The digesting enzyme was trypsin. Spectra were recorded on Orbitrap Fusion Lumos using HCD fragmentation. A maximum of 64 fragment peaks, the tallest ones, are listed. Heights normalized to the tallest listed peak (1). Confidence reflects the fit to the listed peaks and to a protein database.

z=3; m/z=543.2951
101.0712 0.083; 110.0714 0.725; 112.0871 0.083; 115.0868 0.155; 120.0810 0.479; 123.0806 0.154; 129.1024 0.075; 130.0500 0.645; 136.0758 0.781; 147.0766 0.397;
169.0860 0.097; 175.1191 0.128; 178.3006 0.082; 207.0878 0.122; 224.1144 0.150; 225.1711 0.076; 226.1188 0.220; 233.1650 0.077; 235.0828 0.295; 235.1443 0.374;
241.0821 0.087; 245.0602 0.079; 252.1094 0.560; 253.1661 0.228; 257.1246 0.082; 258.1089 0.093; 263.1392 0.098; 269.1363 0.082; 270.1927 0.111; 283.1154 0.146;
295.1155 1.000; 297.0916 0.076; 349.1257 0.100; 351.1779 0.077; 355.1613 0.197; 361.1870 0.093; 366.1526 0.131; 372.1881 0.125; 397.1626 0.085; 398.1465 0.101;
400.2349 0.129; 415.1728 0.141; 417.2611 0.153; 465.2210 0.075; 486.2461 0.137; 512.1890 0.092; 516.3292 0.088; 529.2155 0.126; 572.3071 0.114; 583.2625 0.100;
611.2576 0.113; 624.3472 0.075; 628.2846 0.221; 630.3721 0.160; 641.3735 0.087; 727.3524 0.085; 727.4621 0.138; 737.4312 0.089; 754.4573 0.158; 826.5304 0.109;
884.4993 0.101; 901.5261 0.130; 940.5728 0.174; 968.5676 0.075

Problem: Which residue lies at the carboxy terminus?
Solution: Glutamine, i.e. Q.

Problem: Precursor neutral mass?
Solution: The calculation (m/z − 1.00728) × 3 returns 1626.863 Da.

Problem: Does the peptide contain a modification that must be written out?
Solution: No, none.

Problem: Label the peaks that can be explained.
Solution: immonium Y at 136.0758 | immonium H at 110.0714 | y1-17 at 130.0500 | internal NH at 252.1094 | immonium F at 120.0810 | y1 at 147.0766 | a2 at 235.1443 | b5 at 628.2846 | internal PQ at 226.1188 | y3-17 at 355.1613 | y6 at 754.4573 | internal FLR at 417.2611 | internal NH-28 at 224.1144 | internal YNH at 415.1728 | internal NHN at 366.1526 | y7 at 901.5261 | internal YNHN at 529.2155 | y3 at 372.1881 | b9^2 at 572.3071 | b5-17 at 611.2576 | internal LR at 270.1927 | y7-17 at 884.4993 | b2 at 263.1392 | internal NVF at 361.1870 | y2-17 at 258.1089 | y6-17 at 737.4312 | internal VFLR at 516.3292 | y5 at 641.3735 | b6 at 727.3524 | immonium R-17 at 112.0871 | immonium Q at 101.0712 | y2-18 at 257.1246 | internal HNV at 351.1779 | y5-17 at 624.3472 | internal NHNV at 465.2210

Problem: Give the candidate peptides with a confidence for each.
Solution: VYNHNVFLRLPQQ (99%)

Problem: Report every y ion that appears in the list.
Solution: y1, y3, y5, y6 and y7.

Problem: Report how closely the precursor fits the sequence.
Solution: The theoretical value, m/z 543.2950, yields a relative error of +0.3 ppm.

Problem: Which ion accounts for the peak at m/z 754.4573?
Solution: m/z 754.4573 is due to y6, that is, the last 6 residues (LRLPQQ), charge 1+.